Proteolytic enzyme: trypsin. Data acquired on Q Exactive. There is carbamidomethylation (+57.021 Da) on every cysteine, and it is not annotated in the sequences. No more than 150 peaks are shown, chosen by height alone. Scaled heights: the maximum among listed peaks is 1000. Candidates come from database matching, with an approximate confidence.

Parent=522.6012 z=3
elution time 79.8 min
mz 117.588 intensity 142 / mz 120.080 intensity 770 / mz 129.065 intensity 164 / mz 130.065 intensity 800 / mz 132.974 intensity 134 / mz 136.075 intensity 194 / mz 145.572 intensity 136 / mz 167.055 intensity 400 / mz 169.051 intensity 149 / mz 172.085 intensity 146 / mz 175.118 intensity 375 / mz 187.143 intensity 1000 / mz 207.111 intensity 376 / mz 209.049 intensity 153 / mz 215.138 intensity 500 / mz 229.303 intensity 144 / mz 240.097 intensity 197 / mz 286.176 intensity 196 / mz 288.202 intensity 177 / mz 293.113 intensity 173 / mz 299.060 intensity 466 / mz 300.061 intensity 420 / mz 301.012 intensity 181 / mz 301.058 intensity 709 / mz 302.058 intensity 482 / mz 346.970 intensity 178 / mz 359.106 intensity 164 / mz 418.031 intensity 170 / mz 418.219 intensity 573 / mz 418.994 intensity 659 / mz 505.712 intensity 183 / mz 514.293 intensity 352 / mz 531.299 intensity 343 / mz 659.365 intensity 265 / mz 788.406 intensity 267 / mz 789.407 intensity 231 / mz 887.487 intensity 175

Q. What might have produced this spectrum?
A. TLAYETVEQLGWR, 99%

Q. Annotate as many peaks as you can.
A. imm. Y 136.075; y_1 175.118; a_2 187.143; b_2 215.138; b_3 286.176; y_3 418.219; y_4 531.299; y_5 659.365; y_6 788.406; y_6+i 789.407; y_7 887.487

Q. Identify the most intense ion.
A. Identity of m/z 187.143: a_2 - the first 2 residues (TL), charge 1+, minus CO.

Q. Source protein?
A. Threonine synthase (thrC, A0A0K2GD70), residues 215 to 227.

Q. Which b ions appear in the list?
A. b2 and b3.